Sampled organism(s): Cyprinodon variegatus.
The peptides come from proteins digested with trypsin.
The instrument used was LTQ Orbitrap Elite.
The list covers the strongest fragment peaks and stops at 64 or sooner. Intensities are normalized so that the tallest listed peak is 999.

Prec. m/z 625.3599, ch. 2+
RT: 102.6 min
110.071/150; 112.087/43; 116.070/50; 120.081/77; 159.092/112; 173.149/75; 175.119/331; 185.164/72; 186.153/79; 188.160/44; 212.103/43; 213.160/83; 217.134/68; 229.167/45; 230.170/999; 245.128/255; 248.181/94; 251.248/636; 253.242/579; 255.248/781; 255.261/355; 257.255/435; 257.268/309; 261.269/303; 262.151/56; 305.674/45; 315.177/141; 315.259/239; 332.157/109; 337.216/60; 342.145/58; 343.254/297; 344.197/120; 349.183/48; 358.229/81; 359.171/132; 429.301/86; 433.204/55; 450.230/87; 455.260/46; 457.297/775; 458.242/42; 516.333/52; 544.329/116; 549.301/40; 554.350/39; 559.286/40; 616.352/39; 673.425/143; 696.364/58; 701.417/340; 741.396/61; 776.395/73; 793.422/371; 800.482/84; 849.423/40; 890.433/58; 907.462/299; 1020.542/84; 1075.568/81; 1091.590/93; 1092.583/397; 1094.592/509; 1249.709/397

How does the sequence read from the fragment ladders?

The neutral mass of the precursor (m/z 625.3599, 2+) is 1248.705 Da.

We read the y series from the C-terminus, starting from water plus a proton (19.018):
y1 175.119: +156.101 = R
y2 262.151: +87.032 = S
y3 349.183: +87.032 = S
y4 450.230: +101.047 = T
y5 549.301: +99.071 = V
y6 696.364: +147.063 = F
y7 793.422: +97.058 = P
y8 907.462: +114.040 = N
Whole peptide (MH+) minus the last y ion: 342.25 = L/I with the terminal +229.16

Start at 1.007 (a proton) and follow the b series from the N-terminus:
b1 343.254: +342.247 = L/I with the terminal +229.16
b2 457.297: +114.043 = N
b3 554.350: +97.053 = P
b4 701.417: +147.067 = F
b5 800.482: +99.065 = V

The sequence assigned to this spectrum is (tmt)-LNPFVTSSR, and its computed mass is 1248.703 Da. The ladders do not distinguish L from I.

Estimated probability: 0.99
Annotated peaks: 112.087 [imm(R-17)], 120.081 [imm(F)], 175.119 [y1], 230.170 [intact tag], 262.151 [y2], 315.259 [a1], 332.157 [y3-17], 343.254 [b1], 344.197 [int. PFV], 349.183 [y3], 359.171 [int. NPF], 429.301 [a2], 433.204 [y4-17], 450.230 [y4], 457.297 [b2], 458.242 [int. NPFV], 549.301 [y5], 554.350 [b3], 616.352 [p-18^2+], 673.425 [a4], 696.364 [y6], 701.417 [b4], 776.395 [y7-17], 793.422 [y7], 800.482 [b5], 890.433 [y8-17], 907.462 [y8], 1249.709 [p]